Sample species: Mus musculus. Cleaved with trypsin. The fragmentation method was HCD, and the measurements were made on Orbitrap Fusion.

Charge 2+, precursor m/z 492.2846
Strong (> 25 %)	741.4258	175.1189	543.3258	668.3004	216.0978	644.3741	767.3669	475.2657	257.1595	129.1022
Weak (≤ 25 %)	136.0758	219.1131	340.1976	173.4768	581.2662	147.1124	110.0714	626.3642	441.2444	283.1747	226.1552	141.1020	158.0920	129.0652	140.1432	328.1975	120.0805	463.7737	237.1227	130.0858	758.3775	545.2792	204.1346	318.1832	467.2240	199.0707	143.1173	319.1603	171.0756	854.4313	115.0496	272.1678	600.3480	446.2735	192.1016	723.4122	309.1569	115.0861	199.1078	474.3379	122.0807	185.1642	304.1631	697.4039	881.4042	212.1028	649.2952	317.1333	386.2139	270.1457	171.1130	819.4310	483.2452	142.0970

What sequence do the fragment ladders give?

From precursor m/z 492.2846 and charge 2+, the neutral mass comes to 982.555 Da.

y ladder, starting at 19.018 for water plus a proton, read from the C-terminus:
y1 175.1189: +156.1011 = R
y ion 446.2735: +271.1546 = a gap of unknown composition
y ion 543.3258: +97.0523 = P
y ion 644.3741: +101.0483 = T
y ion 741.4258: +97.0517 = P
MH+ minus the last y ion: 242.14 = a gap that may be E + L/I, or K + N (this step gives no order)

For the b series, read from the N-terminus and start from a proton (1.007):
b ion 340.1976: +339.1903 = a gap of unknown composition
b ion 441.2444: +101.0468 = T

Combined: <gap 242.14>PTP<gap 271.1546>R. These steps give only the mass of each gap.

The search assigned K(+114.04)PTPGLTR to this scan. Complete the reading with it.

K(+114.04) weighs 242.138, for the gap of 242.14.
GLT weighs 271.153, for the gap of 271.1546.
Total: 982.556 Da calculated, 982.555 Da from the precursor.

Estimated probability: 0.99
Assigned peaks: [(158.0920, "y1-NH3"), (175.1189, "y1"), (272.1678, "y5^2"), (340.1976, "b2"), (441.2444, "b3"), (446.2735, "y4"), (543.3258, "y5"), (626.3642, "y6-H2O"), (644.3741, "y6"), (723.4122, "y7-H2O"), (741.4258, "y7")]